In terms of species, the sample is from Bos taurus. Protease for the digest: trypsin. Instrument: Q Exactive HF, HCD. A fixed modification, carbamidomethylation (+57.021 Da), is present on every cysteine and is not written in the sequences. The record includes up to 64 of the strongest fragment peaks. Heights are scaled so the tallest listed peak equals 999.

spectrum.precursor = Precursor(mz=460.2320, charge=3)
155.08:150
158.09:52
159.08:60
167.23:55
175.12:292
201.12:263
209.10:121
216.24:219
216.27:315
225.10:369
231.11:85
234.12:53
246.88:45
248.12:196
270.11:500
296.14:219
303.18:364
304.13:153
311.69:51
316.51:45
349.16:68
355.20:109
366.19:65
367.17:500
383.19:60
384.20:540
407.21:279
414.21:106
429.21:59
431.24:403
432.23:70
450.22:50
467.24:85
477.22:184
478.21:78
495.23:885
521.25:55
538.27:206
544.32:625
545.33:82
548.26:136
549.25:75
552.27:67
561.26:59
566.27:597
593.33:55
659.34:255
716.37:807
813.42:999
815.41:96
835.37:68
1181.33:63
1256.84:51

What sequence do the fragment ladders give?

From precursor m/z 460.2320 and charge 3+, the neutral mass comes to 1377.674 Da.

Starting from water plus a proton (19.018), the y series reads from the C-terminus:
y1 175.12: +156.10 = R
y(n) 303.18: +128.06 = a gap that may be Q, or A + G (this step gives no order)
y(n) 431.24: +128.06 = Q
y(n) 544.32: +113.08 = L/I
y(n) 659.34: +115.02 = D
y(n) 716.37: +57.03 = G
y(n) 813.42: +97.05 = P
Gap from the last y ion to MH+: 565.26 = a gap of unknown composition

b series, N-terminal end first, starting from the mass of a proton (1.007):
b2 225.10: +224.09 = a gap that may be H + S (this step gives no order)
b3 296.14: +71.04 = A
b4 367.17: +71.03 = A
b5 495.23: +128.06 = Q
b6 566.27: +71.04 = A
b(n) 835.37: +269.10 = a gap of unknown composition

That gives [224.09 Da]AAQAPGDLQ[128.06 Da]R; these steps do not settle the rest. L = Leu or Ile.

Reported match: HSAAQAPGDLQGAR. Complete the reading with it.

- HS: calculated 224.091, observed 224.09
- GA: calculated 128.059, observed 128.06
Whole peptide: calculated 1377.675 Da, measured 1377.674.

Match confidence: 99%
Identified fragments: 155.08 int. PG, 158.09 y1-NH3, 159.08 int. SA, 175.12 y1, 225.10 b2, 248.12 b5++, 270.11 int. PGD, 296.14 b3, 303.18 y3, 349.16 b4-H2O, 367.17 b4, 383.19 int. PGDL, 407.21 y8++, 414.21 y4-NH3, 431.24 y4, 467.24 a5, 477.22 b5-H2O, 495.23 b5, 538.27 a6, 544.32 y5, 548.26 b6-H2O, 566.27 b6, 659.34 y6, 716.37 y7, 813.42 y8, 835.37 b9